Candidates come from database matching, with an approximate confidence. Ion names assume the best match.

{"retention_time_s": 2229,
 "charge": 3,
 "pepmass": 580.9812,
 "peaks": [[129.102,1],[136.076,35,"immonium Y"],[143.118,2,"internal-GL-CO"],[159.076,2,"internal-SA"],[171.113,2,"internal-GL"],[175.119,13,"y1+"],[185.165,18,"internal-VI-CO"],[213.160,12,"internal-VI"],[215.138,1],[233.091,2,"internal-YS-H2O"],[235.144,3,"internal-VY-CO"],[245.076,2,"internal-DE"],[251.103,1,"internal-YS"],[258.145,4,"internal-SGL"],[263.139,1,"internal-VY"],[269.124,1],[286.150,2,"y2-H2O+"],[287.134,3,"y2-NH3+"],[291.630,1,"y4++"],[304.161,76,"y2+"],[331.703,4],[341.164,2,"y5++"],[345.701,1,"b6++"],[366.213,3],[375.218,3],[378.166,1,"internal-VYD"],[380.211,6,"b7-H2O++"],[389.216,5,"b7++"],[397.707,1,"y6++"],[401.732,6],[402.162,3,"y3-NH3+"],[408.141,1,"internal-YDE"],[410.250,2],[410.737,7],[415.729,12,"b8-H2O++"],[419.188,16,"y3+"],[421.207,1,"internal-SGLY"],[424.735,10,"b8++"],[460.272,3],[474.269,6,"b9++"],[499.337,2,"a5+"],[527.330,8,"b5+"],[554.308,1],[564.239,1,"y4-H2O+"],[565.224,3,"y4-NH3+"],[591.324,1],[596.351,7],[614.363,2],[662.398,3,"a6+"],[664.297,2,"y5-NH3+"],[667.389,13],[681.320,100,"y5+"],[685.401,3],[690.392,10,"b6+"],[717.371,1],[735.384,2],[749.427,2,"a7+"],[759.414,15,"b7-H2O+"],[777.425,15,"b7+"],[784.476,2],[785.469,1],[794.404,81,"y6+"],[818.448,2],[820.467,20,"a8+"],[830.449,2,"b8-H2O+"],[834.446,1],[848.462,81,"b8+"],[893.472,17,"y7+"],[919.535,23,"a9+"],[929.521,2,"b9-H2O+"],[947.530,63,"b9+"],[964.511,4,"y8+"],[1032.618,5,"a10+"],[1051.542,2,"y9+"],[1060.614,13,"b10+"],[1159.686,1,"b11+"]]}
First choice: LRSGLYSAVIVYDER 99%
Mods: none
Precursor mass error: +0.7 ppm

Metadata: Sample details: run type: standard. Fragmentation | HCD. The sample consists of synthetic peptides.